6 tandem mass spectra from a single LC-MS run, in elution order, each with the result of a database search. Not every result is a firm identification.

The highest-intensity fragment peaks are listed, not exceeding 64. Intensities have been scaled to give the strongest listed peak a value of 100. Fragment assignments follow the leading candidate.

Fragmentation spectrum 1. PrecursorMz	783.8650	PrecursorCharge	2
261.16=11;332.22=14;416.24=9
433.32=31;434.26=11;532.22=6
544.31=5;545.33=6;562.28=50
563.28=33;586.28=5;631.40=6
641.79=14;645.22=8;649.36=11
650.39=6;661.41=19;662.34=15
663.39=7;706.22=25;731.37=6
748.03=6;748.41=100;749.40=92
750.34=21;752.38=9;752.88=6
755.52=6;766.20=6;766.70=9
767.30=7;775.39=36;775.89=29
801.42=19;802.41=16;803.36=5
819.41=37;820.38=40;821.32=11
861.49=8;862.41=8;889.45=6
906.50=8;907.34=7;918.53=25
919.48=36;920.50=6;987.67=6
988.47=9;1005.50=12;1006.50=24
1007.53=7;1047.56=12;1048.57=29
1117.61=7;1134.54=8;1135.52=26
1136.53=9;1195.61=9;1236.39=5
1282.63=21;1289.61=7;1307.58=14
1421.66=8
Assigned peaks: y7 = 748.41 | y5 = 562.28 | b8 = 819.41 | y4 = 433.32 | y9 = 918.53 | b7 = 706.22 | y6 = 661.41 | b8-H2O = 801.42 | y12++ = 641.79 | y3 = 332.22 | b10 = 1005.50 | y10 = 1047.56 | b6 = 649.36 | y4 isotope = 434.26 | y2 = 261.16 | y4-NH3 = 416.24 | b9 = 906.50 | y8 = 861.49 | b11 = 1134.54 | b13-NH3 = 1289.61 | y7-NH3 = 731.37 | b6-H2O = 631.40 | y14++ = 755.52 | y5-NH3 = 545.33 | b6 isotope = 650.39 | y5-H2O = 544.31
Possible sequences:
* GVESM[Oxidation]EGISVETANK 0.99

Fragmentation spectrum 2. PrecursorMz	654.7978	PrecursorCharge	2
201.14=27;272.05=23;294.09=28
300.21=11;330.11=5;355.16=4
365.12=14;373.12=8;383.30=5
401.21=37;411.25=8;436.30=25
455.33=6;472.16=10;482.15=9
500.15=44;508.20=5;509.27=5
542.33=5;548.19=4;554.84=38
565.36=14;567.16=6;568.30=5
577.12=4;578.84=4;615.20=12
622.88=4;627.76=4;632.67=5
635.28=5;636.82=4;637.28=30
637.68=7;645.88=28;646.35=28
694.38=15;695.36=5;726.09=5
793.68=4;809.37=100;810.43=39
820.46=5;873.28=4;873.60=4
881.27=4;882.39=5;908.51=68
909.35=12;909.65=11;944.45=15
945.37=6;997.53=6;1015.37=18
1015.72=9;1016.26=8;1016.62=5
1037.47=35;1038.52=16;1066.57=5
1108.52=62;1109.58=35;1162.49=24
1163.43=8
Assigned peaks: y7 = 809.37 | y8 = 908.51 | y10 = 1108.52 | b5 = 500.15 | y7 isotope = 810.43 | y10++ = 554.84 | b4 = 401.21 | y9 = 1037.47 | y10 isotope = 1109.58 | y2 = 294.09 | prec-H2O++ = 645.88 | b2 = 201.14 | y4 = 436.30 | b11 = 1162.49 | b3 = 272.05 | b10 = 1015.37 | y9 isotope = 1038.52 | b9 = 944.45 | y6 = 694.38 | y3 = 365.12 | y5 = 565.36 | y8 isotope = 909.35 | b6 = 615.20 | a5 = 472.16 | b5-H2O = 482.15 | b11 isotope = 1163.43 | a4 = 373.12 | b10-H2O = 997.53 | b9 isotope = 945.37 | y6 isotope = 695.36 | b4-H2O = 383.30 | y5-NH3 = 548.19 | b8 = 873.28
Possible sequences:
* AEAEVDEEAAFK 0.99

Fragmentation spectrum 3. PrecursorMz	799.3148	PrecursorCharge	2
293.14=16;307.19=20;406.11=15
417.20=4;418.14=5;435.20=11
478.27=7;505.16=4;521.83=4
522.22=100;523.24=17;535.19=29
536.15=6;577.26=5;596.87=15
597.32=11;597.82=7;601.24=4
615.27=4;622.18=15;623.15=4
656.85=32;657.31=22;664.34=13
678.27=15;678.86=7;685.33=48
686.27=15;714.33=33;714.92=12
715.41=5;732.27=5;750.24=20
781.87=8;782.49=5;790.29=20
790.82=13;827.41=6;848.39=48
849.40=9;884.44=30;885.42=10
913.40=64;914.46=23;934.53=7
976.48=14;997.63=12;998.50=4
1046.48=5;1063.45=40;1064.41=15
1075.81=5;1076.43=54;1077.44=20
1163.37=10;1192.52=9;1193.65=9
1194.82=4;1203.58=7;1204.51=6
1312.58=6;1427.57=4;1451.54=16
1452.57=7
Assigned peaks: y4 = 522.22 | b7 = 913.40 | b8 = 1076.43 | y6 = 848.39 | y5 = 685.33 | y8 = 1063.45 | b4 = 535.19 | b7 isotope = 914.46 | prec-H2O++ = 790.29 | b6 = 750.24 | y2 = 307.19 | b8 isotope = 1077.44 | y4 isotope = 523.24 | b11 = 1451.54 | y9++ = 596.87 | y8 isotope = 1064.41 | y10++ = 678.27 | y5 isotope = 686.27 | b5 = 622.18 | b3 = 406.11 | y7 = 976.48 | y3 = 435.20 | b9 = 1163.37 | y6 isotope = 849.40 | y9 = 1192.52 | b11 isotope = 1452.57 | b4 isotope = 536.15 | y3-NH3 = 418.14 | y8-NH3 = 1046.48 | b6-H2O = 732.27 | b5 isotope = 623.15 | y3-H2O = 417.20 | y4-NH3 = 505.16
Possible sequences:
* C[Pyro-carbamidomethyl]VYESQYYSQC[Carbamidomethyl]K 0.75

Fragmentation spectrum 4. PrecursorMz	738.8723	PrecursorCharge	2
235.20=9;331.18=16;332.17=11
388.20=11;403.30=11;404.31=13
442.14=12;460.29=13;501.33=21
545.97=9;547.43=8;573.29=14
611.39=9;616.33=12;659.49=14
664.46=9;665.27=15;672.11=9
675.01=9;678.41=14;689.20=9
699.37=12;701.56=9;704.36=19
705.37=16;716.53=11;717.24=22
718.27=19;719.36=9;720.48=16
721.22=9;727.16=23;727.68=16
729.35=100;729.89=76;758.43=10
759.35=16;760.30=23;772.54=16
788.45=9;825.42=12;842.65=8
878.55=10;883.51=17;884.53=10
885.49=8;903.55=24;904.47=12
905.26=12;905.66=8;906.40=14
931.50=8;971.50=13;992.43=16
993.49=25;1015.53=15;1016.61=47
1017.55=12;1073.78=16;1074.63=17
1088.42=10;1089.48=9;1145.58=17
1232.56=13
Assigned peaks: prec-H2O++ = 729.35 | y10 = 1016.61 | y9 = 903.55 | y5 = 501.33 | b12 = 1145.58 | y3 = 331.18 | b6 = 573.29 | b13 = 1232.56 | b5 = 460.29 | b5-H2O = 442.14 | y9 isotope = 904.47 | y10 isotope = 1017.55 | y4 = 388.20 | b4 = 403.30 | y8 = 788.45
Possible sequences:
* GDMVGLDSSIIGSPK isolated at M+1 0.99

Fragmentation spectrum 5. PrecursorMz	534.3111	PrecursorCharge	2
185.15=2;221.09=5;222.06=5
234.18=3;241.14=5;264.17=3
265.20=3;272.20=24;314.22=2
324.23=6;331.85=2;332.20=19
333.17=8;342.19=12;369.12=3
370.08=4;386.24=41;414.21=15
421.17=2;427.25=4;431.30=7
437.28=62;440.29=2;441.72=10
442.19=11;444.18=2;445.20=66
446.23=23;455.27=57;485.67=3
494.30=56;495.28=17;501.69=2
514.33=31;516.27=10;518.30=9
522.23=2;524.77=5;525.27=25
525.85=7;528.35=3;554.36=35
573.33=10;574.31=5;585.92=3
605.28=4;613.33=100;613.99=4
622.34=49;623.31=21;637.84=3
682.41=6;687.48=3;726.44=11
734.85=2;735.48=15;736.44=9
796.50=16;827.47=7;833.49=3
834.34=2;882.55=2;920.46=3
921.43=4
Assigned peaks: y5 = 613.33 | b4-H2O = 437.28 | b4 = 455.27 | y3 = 386.24 | b5 = 554.36 | y4 = 514.33 | prec-H2O++ = 525.27 | y2 = 272.20 | b7 = 796.50 | y7++ = 414.21 | b3 = 342.19 | y6 = 726.44 | y7 = 827.47 | b3-H2O = 324.23 | b6 = 682.41 | b2 = 241.14 | y3-NH3 = 369.12 | a3 = 314.22
Possible sequences:
* [Formyl]-LVTIVQNPR 0.90

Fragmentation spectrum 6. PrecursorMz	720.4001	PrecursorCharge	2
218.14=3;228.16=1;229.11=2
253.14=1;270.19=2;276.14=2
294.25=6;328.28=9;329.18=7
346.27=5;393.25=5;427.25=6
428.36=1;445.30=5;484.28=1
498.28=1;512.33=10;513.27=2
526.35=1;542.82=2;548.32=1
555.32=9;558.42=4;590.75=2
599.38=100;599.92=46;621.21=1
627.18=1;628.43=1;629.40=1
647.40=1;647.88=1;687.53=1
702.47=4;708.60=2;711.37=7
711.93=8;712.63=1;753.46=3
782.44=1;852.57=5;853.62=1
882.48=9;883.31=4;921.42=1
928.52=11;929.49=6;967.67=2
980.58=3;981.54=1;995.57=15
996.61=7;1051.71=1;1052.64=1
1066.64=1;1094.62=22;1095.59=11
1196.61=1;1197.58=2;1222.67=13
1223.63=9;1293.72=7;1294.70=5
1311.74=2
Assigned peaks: y10++ = 599.38 | b9 = 1094.62 | b8 = 995.57 | b10 = 1222.67 | b9 isotope = 1095.59 | y8 = 928.52 | b4 = 512.33 | a3 or y3-H2O = 328.28 | b7 = 882.48 | b10 isotope = 1223.63 | b11 = 1293.72 | b8 isotope = 996.61 | prec-H2O++ = 711.37 | y8 isotope = 929.49 | y4-H2O = 427.25 | y4 = 445.30 | y3 = 346.27 | b7 isotope = 883.31 | y5 = 558.42 | y2 = 218.14 | b4 isotope = 513.27
Possible sequences:
* [Formyl]-VDLRPSWLVQAK 0.85

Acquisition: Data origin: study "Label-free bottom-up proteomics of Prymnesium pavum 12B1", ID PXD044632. In terms of species, the sample is from Prymnesium parvum. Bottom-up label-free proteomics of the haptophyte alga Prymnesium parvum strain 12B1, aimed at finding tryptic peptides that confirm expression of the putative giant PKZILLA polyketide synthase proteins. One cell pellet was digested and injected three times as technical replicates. Enzymatic digestion was performed using trypsin. Instrument and fragmentation method: Orbitrap Fusion, CID. Expect fragment mass errors of up to 0.5 m/z.